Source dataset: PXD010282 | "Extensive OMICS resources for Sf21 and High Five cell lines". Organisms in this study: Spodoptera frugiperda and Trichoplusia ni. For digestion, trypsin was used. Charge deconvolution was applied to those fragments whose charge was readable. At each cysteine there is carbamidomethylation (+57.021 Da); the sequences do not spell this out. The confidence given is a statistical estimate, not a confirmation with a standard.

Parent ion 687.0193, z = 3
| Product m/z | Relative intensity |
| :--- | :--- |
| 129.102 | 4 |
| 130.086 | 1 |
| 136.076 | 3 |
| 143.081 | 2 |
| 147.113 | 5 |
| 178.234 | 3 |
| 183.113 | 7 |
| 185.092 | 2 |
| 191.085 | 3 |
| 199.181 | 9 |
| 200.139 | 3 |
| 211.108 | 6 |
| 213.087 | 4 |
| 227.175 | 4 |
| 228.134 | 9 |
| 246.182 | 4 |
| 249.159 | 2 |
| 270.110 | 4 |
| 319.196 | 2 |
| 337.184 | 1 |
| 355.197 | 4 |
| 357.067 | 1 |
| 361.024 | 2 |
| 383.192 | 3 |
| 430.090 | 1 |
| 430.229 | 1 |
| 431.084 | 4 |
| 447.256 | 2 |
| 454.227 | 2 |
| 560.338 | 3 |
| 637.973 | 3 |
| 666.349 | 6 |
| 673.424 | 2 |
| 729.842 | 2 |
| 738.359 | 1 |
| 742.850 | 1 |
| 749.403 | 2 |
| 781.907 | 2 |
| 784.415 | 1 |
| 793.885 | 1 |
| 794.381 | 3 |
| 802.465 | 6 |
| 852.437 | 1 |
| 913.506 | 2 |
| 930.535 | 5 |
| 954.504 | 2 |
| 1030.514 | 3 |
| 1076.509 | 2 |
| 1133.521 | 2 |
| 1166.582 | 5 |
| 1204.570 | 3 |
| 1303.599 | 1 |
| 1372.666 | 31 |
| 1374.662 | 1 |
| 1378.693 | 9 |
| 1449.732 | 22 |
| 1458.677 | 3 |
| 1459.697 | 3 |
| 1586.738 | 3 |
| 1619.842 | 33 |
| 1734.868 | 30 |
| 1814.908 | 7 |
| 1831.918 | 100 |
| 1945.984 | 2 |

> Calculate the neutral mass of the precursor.
Subtract 1.00728 from the m/z and multiply the result by 3: 2058.036 Da.

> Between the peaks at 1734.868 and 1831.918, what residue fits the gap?
The peaks are 97.050 apart, matching proline (P) with residue mass 97.053.

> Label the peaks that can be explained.
y(1)+: 147.113
y(2)+: 246.182
y(5)+: 666.349
y(12)+: 1378.693
y(13)+: 1449.732
y(14)++: 781.907
y(15)+: 1619.842
y(16)+: 1734.868
y(17)+: 1831.918
b(2)+: 228.134
y(1)-H2O+: 129.102
y(1)-NH3+: 130.086
y(17)-NH3+: 1814.908
b(2)-NH3+: 211.108
a(2)+: 200.139
int AA: 143.081
int PD-CO: 185.092
int PD: 213.087
int PDG: 270.110
int PDGL: 383.192
int PDGLA: 454.227
imm. Y: 136.076

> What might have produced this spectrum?
LNPDGLAALARADDYEQVK (99%)

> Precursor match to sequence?
The calculated m/z equals 687.0200; accordingly, the error equals -1.0 ppm.

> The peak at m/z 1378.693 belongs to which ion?
Peak at m/z 1378.693, assigned y(12)+: the last 12 residues (ALARADDYEQVK), charge 1+.